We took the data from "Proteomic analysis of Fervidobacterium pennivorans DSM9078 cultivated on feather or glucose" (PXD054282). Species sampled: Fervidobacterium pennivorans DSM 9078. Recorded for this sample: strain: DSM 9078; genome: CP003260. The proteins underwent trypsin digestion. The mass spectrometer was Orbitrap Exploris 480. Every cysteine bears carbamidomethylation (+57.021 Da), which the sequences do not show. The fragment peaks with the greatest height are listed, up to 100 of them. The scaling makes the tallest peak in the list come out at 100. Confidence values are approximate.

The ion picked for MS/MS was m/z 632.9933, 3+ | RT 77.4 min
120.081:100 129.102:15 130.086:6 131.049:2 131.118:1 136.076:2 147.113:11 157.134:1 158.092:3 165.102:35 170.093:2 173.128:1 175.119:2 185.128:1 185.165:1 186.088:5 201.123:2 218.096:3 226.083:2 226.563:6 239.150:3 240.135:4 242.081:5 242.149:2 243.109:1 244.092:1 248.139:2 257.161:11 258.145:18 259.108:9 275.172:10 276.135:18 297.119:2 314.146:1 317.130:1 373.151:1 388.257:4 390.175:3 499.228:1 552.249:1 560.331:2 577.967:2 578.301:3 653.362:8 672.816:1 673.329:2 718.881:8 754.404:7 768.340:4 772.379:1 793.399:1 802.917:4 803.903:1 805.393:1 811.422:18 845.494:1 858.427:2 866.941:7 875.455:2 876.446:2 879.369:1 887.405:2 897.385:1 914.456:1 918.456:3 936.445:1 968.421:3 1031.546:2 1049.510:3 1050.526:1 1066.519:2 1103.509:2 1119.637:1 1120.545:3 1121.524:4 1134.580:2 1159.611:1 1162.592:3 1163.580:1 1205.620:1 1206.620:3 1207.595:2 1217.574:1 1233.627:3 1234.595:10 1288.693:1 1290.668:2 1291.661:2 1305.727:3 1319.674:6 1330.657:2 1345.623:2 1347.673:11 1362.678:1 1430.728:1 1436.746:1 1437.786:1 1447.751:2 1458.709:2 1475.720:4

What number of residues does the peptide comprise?
Residue count: 16.

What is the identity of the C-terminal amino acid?
K, lysine.

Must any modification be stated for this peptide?
The answer is no.

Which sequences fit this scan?
FQNAMGELRDFSLIQK [very high]

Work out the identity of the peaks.
120.081 imm F
129.102 y1-H2O+
130.086 y1-NH3+
147.113 y1+
158.092 NA-CO internal
173.128 SL-CO internal
186.088 NA internal
201.123 SL internal
242.149 IQ internal
243.109 QN internal
248.139 a2+
257.161 y2-H2O+
258.145 y2-NH3+
259.108 b2-NH3+
275.172 y2+
276.135 b2+
314.146 QNA internal
317.130 NAM internal
373.151 b3-NH3+
388.257 y3+
390.175 b3+
560.331 y9++
653.362 y11++
718.881 y12++
754.404 y13++
802.917 y14-NH3++
811.422 y14++
866.941 b15-H2O++
875.455 y15++
1119.637 y9+
1288.693 y11-NH3+
1305.727 y11+
1436.746 y12+